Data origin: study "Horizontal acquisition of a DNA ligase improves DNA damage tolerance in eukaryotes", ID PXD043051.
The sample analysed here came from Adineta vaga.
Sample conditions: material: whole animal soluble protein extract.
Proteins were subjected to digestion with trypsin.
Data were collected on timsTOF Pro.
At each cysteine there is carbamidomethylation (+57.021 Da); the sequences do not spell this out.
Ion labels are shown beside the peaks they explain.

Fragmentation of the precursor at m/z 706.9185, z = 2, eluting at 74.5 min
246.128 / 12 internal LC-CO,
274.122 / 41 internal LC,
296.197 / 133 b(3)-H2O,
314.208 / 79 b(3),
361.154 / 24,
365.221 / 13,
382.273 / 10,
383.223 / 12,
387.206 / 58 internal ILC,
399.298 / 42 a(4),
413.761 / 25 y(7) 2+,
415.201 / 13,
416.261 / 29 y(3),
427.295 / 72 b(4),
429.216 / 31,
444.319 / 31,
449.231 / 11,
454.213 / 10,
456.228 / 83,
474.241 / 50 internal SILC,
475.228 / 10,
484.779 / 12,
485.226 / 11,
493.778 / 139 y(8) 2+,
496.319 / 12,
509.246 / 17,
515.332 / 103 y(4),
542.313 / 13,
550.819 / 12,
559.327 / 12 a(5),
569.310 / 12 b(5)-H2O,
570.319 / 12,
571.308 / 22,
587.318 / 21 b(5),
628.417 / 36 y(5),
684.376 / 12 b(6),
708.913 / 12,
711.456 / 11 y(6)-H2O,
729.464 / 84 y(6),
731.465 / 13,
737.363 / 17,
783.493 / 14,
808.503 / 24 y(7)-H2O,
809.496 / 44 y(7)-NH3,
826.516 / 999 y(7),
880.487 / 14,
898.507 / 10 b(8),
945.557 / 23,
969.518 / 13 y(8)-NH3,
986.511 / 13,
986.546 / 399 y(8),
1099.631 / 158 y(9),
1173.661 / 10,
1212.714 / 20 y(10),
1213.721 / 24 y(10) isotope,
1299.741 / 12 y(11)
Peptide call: LSILCPTIVLQR, very high, 99%
Modified residues: only the fixed ones; Formula: C63H113N17O17S; Mass error: +0.2 ppm; Matched intensity: 85%; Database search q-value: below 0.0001; Observed mass: 1411.822 Da; Order not shown by the fragments: L10-R12